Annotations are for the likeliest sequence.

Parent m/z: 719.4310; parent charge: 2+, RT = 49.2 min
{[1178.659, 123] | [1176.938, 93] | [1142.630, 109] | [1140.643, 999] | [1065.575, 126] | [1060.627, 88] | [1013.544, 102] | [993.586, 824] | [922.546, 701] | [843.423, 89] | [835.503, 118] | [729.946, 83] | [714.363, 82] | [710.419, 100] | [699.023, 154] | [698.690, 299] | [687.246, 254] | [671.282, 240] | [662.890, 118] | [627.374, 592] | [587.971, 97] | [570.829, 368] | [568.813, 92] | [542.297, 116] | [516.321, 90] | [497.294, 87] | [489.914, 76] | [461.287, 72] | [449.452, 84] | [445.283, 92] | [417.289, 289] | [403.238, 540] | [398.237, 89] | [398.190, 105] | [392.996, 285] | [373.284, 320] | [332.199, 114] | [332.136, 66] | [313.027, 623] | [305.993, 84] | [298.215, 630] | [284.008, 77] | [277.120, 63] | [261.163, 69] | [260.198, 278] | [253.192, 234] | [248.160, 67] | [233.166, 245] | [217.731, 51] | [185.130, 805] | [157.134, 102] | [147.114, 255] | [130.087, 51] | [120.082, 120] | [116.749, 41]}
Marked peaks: 147.114: y_1+ | 260.198: y_2+ | 373.284: y_3+ | 835.503: y_7+ | 922.546: y_8+ | 993.586: y_9+ | 497.294: y_9++ | 1140.643: y_10+ | 570.829: y_10++ | 627.374: y_11++ | 662.890: y_12++ | 185.130: b_2+ | 298.215: b_3+ | 445.283: b_4+ | 516.321: b_5+ | 1065.575: b_10+ | 1178.659: b_11+ | 130.087: y_1-NH3+ | 157.134: a_2+ | 417.289: a_4+ | 710.419: prec-H2O++ | 233.166: internal IF-CO | 261.163: internal IF | 332.199: internal AIF | 403.238: internal AIFA | 120.082: F immonium
Top candidate: IAIFASDPHIIIK
Posterior probability: 99%
Calculated mass: 1436.8391 Da
Bond coverage: 9 of 12
Species: Homo sapiens
Observed mass: 1436.847 Da

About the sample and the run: Species sampled: Homo sapiens. Frag. method: HCD.